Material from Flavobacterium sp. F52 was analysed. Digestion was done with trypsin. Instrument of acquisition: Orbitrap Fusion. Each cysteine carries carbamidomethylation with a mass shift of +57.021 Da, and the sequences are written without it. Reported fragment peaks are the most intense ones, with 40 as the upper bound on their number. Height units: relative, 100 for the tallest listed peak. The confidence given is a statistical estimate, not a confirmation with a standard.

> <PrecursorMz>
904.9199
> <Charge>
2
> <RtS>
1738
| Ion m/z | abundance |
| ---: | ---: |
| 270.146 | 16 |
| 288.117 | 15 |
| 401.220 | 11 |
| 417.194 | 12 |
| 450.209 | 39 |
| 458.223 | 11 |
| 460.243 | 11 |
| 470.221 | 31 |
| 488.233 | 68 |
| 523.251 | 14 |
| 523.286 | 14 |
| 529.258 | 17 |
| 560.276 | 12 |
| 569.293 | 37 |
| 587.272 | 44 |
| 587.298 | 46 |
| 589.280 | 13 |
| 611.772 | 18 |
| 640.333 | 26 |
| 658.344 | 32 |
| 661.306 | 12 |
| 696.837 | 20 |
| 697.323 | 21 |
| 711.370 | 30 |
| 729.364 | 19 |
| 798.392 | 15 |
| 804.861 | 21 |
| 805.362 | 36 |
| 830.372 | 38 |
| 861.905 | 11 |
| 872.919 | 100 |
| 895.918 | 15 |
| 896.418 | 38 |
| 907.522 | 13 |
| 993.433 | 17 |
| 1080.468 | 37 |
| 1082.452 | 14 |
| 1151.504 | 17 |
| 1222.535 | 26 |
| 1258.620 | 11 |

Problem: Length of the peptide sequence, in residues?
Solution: The peptide has 17 residues.

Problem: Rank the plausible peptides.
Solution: SLSEAVAASYGWHGAM(ox)R
Confidence in the match: confident

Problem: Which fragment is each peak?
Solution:
| m/z | ion |
|---|---|
| 450.209 | y4+ |
| 587.272 | y5+ |
| 830.372 | y7+ |
| 993.433 | y8+ |
| 1080.468 | y9+ |
| 1151.504 | y10+ |
| 1222.535 | y11+ |
| 611.772 | y11++ |
| 661.306 | y12++ |
| 696.837 | y13++ |
| 804.861 | y15++ |
| 417.194 | b4+ |
| 488.233 | b5+ |
| 587.298 | b6+ |
| 658.344 | b7+ |
| 729.364 | b8+ |
| 270.146 | b3-H2O+ |
| 470.221 | b5-H2O+ |
| 569.293 | b6-H2O+ |
| 640.333 | b7-H2O+ |
| 711.370 | b8-H2O+ |
| 798.392 | b9-H2O+ |
| 872.919 | precursor-CH4SO++ |
| 895.918 | precursor-H2O++ |
| 896.418 | precursor-NH3++ |
| 288.117 | int(SEA) |
| 805.362 | y15++ 13C |

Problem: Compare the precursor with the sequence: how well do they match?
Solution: Error in ppm: -3.3 (calculated m/z 904.9229).

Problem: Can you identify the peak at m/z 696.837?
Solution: Ion y13++ is the peak at m/z 696.837: the last 13 residues (AVAASYGWHGAMR), charge 2+.